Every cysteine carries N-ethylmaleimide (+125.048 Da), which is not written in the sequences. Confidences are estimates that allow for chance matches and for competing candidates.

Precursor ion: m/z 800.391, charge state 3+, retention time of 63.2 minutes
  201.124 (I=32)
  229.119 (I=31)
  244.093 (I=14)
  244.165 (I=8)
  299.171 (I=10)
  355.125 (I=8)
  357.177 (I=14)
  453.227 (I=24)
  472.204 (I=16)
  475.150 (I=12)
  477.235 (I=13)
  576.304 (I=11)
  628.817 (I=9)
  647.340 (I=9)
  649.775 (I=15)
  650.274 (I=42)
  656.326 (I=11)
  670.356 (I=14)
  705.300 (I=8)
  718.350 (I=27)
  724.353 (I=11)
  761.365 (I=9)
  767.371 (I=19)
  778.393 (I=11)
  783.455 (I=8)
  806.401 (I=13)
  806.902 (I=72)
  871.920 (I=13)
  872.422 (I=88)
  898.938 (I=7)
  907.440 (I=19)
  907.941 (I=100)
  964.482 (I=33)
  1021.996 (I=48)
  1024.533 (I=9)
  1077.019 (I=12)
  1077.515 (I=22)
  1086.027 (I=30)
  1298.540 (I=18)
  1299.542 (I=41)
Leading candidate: VEQDLAMGTDAEGEK[Label:13C(6)15N(2)]IK[Label:13C(6)15N(2)]DHMR[Label:13C(6)15N(4)] (highly likely, 90%)
Modifications: a heavy SILAC label on K15, a heavy SILAC label on K17 and a heavy SILAC label on R21 | Molecular formula: C79[13C]18H161N21[15N]8O36S2 | Calculated monoisotopic mass: 2398.1467 Da | Neutral mass: 2398.151 Da
Fragment matches: a2 = 201.124, b2 = 229.119, int. QD = 244.093, b3 = 357.177, y3 = 453.227, b4 = 472.204, b6 = 656.326, y11(2+) = 670.356, y19(3+) = 724.353, y20(3+) = 767.371, y13(2+) = 778.393, y14(2+) = 806.902, y15(2+) = 872.422, y16-H2O(2+) = 898.938, y16(2+) = 907.941, y17(2+) = 964.482, y18(2+) = 1021.996, y19-H2O(2+) = 1077.019, y19-NH3(2+) = 1077.515, y19(2+) = 1086.027, b13-H2O = 1299.542

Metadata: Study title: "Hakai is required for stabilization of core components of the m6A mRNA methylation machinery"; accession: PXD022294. The analysed material came from Drosophila melanogaster. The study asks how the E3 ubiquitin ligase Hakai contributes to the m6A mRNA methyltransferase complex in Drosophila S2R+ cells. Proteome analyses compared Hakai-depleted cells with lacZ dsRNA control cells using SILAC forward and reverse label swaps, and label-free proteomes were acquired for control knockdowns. Sample conditions: strain: S2R+; material: cells; silac mix: Hakai knockdown (heavy) vs lacZ control knockdown (light), forward. Protein cleavage by trypsin. Note that the data were acquired on Q Exactive Plus with HCD fragmentation.